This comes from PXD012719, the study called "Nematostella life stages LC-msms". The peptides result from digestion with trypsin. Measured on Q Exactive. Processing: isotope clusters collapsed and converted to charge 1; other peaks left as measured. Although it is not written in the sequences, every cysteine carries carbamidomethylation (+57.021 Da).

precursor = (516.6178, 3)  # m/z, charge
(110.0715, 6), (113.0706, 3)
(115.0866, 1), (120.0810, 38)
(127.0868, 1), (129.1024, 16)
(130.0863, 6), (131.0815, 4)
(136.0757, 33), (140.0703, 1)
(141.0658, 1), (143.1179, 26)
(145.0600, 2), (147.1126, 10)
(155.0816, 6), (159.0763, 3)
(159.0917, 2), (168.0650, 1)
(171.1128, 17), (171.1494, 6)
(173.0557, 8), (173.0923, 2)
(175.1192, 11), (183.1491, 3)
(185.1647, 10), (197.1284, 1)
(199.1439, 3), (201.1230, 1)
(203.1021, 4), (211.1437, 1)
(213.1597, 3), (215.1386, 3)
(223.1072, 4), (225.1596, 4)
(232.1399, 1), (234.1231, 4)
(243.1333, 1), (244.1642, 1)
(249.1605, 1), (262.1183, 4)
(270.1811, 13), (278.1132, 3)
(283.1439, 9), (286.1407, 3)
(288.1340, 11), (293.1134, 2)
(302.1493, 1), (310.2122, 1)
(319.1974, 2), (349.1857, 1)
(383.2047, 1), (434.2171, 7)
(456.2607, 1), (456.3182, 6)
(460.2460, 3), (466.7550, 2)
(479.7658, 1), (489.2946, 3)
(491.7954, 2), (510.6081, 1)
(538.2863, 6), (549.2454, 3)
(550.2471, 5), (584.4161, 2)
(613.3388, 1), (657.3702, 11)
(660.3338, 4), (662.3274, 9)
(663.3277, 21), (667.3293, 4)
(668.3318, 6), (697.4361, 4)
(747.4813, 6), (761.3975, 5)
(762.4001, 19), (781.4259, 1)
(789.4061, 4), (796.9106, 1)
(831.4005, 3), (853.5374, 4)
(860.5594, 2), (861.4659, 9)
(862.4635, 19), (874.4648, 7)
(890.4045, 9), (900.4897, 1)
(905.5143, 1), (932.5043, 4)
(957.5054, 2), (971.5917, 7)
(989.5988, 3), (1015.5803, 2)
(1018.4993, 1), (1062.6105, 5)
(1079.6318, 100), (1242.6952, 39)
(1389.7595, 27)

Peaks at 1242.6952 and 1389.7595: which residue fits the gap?
The gap is 147.0643, which matches phenylalanine (F), residue mass 147.0684.

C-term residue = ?
R, arginine.

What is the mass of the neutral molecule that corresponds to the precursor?
(m/z − 1.00728) × 3 = 1546.832 Da.

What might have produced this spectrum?
GTFYPERPIALQR
Reliability: confident, 99%

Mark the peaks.
120.0810 immonium F, 131.0815 a2+, 136.0757 immonium Y, 141.0658 b2-H2O+, 159.0763 b2+, 175.1192 y1+, 183.1491 int PI-CO, 211.1437 int PI, 288.1340 b3-H2O+, 383.2047 int PER, 491.7954 y8++, 510.6081 prec-H2O+++, 613.3388 y10-NH3++, 697.4361 y6+, 853.5374 y7+, 1062.6105 y9-NH3+, 1079.6318 y9+, 1242.6952 y10+, 1389.7595 y11+

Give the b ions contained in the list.
b2.

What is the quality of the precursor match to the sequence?
Compared with the calculated m/z (516.6158), the error amounts to +3.8 ppm.

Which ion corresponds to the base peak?
m/z 1079.6318 represents y9+, namely the last 9 residues (PERPIALQR), charge 1+.

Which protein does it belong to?
DED domain-containing protein (NEMVEDRAFT_v1g238813, A7RJV4), residues 293 to 305.